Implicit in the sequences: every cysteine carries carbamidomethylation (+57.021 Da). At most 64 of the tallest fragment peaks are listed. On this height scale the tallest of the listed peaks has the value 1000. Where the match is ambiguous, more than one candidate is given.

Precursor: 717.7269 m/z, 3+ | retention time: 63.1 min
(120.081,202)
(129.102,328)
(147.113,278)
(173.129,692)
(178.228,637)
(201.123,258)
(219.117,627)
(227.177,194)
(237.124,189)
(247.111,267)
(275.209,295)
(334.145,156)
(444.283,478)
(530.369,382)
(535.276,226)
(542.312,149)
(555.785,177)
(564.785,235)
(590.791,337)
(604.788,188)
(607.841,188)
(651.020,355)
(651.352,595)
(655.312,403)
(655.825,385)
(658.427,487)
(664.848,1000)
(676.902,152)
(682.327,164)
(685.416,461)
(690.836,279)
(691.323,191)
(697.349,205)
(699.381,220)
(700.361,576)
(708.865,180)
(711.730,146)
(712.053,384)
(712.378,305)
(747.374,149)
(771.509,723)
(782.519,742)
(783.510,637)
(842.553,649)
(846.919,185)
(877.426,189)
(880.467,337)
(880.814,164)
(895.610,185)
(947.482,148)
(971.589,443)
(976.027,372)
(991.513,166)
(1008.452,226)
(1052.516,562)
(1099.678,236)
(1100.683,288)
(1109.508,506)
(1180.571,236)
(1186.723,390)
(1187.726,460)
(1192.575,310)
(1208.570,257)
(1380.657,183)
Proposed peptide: TVGPHQFLGDQEAIQAAIKK
Confidence: very high, 99%
Could also be: none
Calculated monoisotopic mass: 2150.1484 Da
Precursor error: +4.9 ppm
Backbone bonds with an ion: 12 of 19
Neutral mass: 2150.159 Da
Order not shown by the fragments: T1-V2, G3-L8, A17-I18
Fragment annotation: 147.113 [y1], 275.209 [y2], 530.369 [y5], 658.427 [y6], 771.509 [y7], 842.553 [y8], 971.589 [y9], 607.841 [y11 2+], 976.027 [y18 2+], 651.020 [y18 3+], 201.123 [b2], 880.467 [b8], 1052.516 [b10], 1180.571 [b11], 590.791 [b11 2+], 655.312 [b12 2+], 1380.657 [b13], 690.836 [b13 2+], 747.374 [b14 2+], 846.919 [b16 2+], 129.102 [y1-H2O], 173.129 [a2], 712.053 [precursor-NH3 3+], 120.081 [imm(F)], 651.352 [y18 3+ M+1]
Looks chimeric with: M[Oxidation]VSGFIPLKPTVK/2 at m/z 716.92, with 247.111 [b2], 334.145 [b3], 444.283 [y4], 782.519 [y7], 1186.723 [y11]

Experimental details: The peptides result from digestion with trypsin. Fragmentation: HCD; instrument: Orbitrap Fusion Lumos.